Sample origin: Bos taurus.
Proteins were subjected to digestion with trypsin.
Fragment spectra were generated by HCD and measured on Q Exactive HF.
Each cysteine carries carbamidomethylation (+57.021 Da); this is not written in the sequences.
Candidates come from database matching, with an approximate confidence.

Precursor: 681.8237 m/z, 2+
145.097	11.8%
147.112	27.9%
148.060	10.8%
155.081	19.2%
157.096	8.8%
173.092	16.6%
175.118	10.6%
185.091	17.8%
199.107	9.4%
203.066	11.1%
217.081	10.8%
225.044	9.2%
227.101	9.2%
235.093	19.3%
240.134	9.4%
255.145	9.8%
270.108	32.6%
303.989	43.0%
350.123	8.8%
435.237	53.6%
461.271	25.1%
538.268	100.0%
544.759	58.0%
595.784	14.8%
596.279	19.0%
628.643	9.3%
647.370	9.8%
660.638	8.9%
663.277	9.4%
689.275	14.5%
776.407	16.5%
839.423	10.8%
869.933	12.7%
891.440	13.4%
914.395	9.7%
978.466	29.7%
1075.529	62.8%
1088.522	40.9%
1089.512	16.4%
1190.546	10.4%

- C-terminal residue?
  Lysine, written K.

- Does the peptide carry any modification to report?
  None to report.

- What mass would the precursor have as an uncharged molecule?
  1361.633 Da, calculated as (m/z − 1.00728) × 2.

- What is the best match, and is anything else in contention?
  ATDPSDESVSVQK
Conf.: 99%
Not ruled out: none found

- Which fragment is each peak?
  y1: 147.112
y4: 461.271
y6: 647.370
y7: 776.407
y8: 891.440
y9: 978.466
y10: 1075.529
y10 2+: 538.268
y11: 1190.546
y11 2+: 595.784
b2: 173.092
b2-H2O: 155.081
b3-H2O: 270.108
a2: 145.097
PS-CO internal: 157.096
PS internal: 185.091
SD internal: 203.066
TD internal: 217.081

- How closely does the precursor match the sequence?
  theoretical_mz=681.8228; error=+1.3 ppm.

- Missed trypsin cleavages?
  It has none.